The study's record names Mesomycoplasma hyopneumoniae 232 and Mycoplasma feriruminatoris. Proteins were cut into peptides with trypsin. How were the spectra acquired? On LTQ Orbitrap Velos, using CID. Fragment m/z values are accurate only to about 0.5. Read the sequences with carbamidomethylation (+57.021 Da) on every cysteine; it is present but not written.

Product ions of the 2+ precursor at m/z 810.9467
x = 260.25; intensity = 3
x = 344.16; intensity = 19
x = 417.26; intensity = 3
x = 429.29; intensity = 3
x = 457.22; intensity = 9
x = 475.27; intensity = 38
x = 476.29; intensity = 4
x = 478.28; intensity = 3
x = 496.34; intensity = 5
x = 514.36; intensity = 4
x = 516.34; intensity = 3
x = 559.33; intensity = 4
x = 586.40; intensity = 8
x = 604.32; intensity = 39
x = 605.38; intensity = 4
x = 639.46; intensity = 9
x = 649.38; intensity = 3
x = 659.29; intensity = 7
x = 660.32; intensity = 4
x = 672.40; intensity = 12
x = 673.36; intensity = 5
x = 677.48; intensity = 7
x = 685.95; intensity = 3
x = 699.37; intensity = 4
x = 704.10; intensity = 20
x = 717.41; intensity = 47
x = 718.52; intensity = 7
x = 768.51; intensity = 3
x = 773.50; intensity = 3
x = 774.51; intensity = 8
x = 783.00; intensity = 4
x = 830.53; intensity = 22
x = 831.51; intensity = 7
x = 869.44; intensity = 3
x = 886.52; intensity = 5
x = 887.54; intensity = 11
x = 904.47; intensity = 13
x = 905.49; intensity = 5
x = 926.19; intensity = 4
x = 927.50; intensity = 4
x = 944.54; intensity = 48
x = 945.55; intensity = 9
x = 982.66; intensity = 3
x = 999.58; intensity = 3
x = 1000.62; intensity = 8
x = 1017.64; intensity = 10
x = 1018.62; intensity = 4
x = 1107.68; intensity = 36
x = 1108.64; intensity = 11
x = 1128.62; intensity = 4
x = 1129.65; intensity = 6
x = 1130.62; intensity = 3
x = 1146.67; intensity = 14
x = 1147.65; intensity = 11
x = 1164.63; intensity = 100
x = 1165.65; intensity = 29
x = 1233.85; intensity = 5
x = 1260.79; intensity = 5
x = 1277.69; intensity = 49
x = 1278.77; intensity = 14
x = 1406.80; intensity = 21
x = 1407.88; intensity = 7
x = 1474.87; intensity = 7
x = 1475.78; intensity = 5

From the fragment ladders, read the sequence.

Precursor m/z = 810.9467, charge = 2+, neutral mass = 1619.879 Da.

From a start of water plus a proton (19.018), the y ions read from the C-terminal end:
y2 260.25: +241.23 = a gap that may be K/Q + L/I (this step gives no order)
y4 475.27: +215.02 = a gap that may be K/Q + S, or N + T (this step gives no order)
y5 604.32: +129.05 = E
y6 717.41: +113.09 = L/I
y7 830.53: +113.12 = L/I
y8 944.54: +114.01 = N
y9 1107.68: +163.14 = Y
y10 1164.63: +56.95 = G
y11 1277.69: +113.06 = L/I
y12 1406.80: +129.11 = E
Taking the last y ion from MH+ leaves 214.09 = a gap that may be D + V, or L/I + T (this step gives no order)

b series, read from the N-terminus, beginning at a proton (1.007):
b(n) 344.16: +343.15 = an unread stretch
b(n) 457.22: +113.06 = L/I
b(n) 514.36: +57.14 = G
b(n) 677.48: +163.12 = Y
b(n) 904.47: +226.99 = a gap that may be A + R, or K/Q + V, or L/I + N (this step gives no order)
b(n) 1017.64: +113.17 = L/I
b(n) 1146.67: +129.03 = E
b(n) 1474.87: +328.20 = an unread stretch
Last b ion to MH+ minus water: 128.01 = K/Q

From b 1474.87, y 260.25 and the neutral mass: 113.23 = L/I

From these steps alone: [gap 214.09]ELGYNLLE[gap 215.02]L(K/Q). Mass does not tell L from I, so L stands for either.

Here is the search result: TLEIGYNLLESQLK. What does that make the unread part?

214.09 = TL (calculated 214.132)
215.02 = SQ (calculated 215.091)
Whole peptide: calculated 1619.877 Da, measured 1619.879.

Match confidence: 0.99
Assigned peaks: 260.25 (y2), 344.16 (b3), 429.29 (a4), 457.22 (b4), 475.27 (y4), 476.29 (y4 isotope), 496.34 (b5-H2O), 514.36 (b5), 586.40 (y5-H2O), 604.32 (y5), 605.38 (y5 isotope), 639.46 (y11++), 649.38 (a6), 659.29 (b6-H2O), 677.48 (b6), 699.37 (y6-H2O), 704.10 (y12++), 717.41 (y6), 718.52 (y6 isotope), 773.50 (b7-H2O), 774.51 (b7-NH3), 830.53 (y7), 831.51 (y7 isotope), 886.52 (b8-H2O), 887.54 (b8-NH3), 904.47 (b8), 905.49 (b8 isotope), 927.50 (y8-NH3), 944.54 (y8), 945.55 (y8 isotope), 999.58 (b9-H2O), 1000.62 (b9-NH3), 1017.64 (b9), 1018.62 (b9 isotope), 1107.68 (y9), 1108.64 (y9 isotope), 1128.62 (b10-H2O), 1129.65 (b10-NH3), 1130.62 (b10-NH3 isotope), 1146.67 (b10), 1164.63 (y10), 1165.65 (y10 isotope), 1277.69 (y11), 1278.77 (y11 isotope), 1406.80 (y12), 1407.88 (y12 isotope), 1474.87 (b13), 1475.78 (b13 isotope)